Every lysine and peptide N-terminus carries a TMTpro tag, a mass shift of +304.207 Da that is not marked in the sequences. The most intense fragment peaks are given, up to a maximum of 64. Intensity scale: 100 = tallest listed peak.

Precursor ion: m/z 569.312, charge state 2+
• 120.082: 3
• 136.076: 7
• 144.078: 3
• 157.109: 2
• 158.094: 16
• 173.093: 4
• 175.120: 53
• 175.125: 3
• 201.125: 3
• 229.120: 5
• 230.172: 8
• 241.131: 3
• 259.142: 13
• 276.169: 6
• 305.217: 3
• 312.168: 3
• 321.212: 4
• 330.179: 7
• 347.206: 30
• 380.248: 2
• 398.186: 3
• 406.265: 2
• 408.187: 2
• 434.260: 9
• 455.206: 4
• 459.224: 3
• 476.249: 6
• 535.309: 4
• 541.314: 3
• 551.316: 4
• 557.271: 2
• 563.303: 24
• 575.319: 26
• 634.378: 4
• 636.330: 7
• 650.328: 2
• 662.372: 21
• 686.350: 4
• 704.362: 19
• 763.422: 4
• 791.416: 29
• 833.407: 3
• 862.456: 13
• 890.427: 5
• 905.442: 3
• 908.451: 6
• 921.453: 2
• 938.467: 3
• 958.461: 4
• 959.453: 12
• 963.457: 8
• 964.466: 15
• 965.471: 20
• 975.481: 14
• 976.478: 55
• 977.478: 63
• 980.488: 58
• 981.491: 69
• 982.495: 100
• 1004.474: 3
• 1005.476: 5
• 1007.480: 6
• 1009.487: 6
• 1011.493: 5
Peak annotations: y1-H2O = 157.109, y1-NH3 = 158.094, y1 = 175.120, y2-NH3 = 259.142, y2 = 276.169, intact tag = 305.217, y3-NH3 = 330.179, y3 = 347.206, a1 = 406.265, b1 = 434.260, y4-NH3 = 459.224, y4 = 476.249, a2 = 535.309, b2 = 563.303, y5 = 575.319, a3 = 634.378, b3 = 662.372, y6-H2O = 686.350, y6 = 704.362, a4 = 763.422, b4 = 791.416, b5 = 862.456
Best match: EEVEATR 99%
Modified residues: only the fixed ones; Calculated monoisotopic mass: 1136.5998 Da; Share of listed intensity explained: 35%; Bond coverage: 6 of 6; Protein match: Large ribosomal subunit protein mL37 (Mrpl37, Q921S7); Observed mass: 1136.609 Da; Order not fixed by the main ion series: none

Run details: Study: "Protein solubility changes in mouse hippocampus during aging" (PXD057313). The sample was prepared from Mus musculus. Sample details: run type: fraction series; material: hippocampus; fraction: 9. Proteolysis: trypsin. These are HCD spectra acquired on Orbitrap Exploris 480.